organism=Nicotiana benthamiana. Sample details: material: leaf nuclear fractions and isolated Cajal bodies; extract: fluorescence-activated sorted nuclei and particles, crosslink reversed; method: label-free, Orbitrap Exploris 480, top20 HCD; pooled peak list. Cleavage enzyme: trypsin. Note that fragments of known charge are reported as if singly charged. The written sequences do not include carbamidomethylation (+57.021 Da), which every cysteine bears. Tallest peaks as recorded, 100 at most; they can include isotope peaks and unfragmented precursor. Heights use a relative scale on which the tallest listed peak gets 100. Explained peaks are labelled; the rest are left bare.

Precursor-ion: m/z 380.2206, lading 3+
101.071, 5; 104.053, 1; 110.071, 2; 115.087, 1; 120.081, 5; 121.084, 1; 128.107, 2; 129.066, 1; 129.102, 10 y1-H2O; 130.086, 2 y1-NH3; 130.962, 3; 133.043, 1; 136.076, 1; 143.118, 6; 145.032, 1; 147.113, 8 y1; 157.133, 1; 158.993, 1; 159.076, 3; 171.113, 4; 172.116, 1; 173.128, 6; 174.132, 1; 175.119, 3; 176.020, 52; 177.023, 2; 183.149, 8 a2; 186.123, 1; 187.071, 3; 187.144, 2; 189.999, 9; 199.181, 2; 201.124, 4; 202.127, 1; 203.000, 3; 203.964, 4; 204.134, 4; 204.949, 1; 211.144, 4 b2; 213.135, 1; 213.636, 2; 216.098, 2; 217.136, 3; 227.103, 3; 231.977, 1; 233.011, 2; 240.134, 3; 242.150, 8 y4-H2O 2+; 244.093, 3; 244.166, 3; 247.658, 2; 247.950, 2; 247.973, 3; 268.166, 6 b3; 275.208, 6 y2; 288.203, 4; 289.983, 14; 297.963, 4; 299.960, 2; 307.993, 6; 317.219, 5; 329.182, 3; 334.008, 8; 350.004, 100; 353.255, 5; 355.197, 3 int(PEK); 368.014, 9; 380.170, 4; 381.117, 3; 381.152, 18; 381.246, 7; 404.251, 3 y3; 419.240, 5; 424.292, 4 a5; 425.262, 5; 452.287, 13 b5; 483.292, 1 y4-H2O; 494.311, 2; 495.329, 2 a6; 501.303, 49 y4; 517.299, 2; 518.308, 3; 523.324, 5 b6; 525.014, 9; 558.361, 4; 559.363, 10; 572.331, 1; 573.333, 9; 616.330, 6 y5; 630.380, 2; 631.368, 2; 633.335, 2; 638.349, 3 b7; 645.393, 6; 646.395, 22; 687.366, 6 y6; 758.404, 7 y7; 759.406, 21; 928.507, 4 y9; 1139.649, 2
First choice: PLGLAADPEKK
Confidence: 99%
Formula: C51H87N13O16; Monoisotopic mass: 1137.6394 Da; Mass error: +0.5 ppm; Matched intensity: 25%; Bond coverage: 9 of 10; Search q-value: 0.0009; Observed mass: 1137.640 Da